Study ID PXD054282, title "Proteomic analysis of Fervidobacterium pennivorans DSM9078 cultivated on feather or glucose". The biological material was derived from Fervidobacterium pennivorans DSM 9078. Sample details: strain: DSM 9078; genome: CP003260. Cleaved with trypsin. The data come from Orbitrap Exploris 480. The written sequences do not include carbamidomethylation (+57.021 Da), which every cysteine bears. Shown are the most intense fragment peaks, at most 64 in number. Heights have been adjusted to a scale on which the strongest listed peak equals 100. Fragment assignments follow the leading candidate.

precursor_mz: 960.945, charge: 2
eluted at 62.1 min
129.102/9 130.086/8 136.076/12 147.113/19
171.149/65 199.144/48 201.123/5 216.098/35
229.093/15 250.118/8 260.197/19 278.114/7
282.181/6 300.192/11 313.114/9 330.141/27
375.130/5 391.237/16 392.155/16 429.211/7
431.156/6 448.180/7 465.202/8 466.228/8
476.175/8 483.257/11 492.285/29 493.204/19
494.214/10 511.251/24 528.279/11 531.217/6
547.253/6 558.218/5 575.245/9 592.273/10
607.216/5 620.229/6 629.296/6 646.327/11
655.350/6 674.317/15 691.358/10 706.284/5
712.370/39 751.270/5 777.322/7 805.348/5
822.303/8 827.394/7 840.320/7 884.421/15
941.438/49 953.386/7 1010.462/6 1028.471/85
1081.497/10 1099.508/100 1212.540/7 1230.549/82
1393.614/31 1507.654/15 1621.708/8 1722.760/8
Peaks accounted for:
- y1 +K, 147.113
- y2 +L, 260.197
- y3 +M, 391.237
- y4 +T, 492.285
- y5 +Y, 655.350
- y6 +G, 712.370
- y7 +D, 827.394
- y8 +G, 884.421
- y9 +G, 941.438
- y10 +S, 1028.471
- y11 +A, 1099.508
- y12 +M, 1230.549
- y13 +Y, 1393.614
- y14 +N, 1507.654
- y15 +N, 1621.708
- y16 +T, 1722.760
- b2 +VV, 199.144
- b3 +T, 300.192
- b5 +NN, 528.279
- y1-H2O, 129.102
- y1-NH3, 130.086
- y10-H2O, 1010.462
- y11-H2O, 1081.497
- y12-H2O, 1212.540
- b3-H2O, 282.181
- b5-NH3, 511.251
- b6-NH3, 674.317
- b7-NH3, 805.348
- a2, 171.149
- VT internal, 201.123
- TN internal, 216.098
- NN internal, 229.093
- NY-CO internal, 250.118
- NY internal, 278.114
- TNN internal, 330.141
- NNY internal, 392.155
- VTNN internal, 429.211
- TNNY internal, 493.204
- Y immonium, 136.076
Sequences that fit:
1. VVTNNYMASGGDGYTMLK [99%]
Chemical formula: C82H129N21O28S2
Bonds covered: 16 of 17
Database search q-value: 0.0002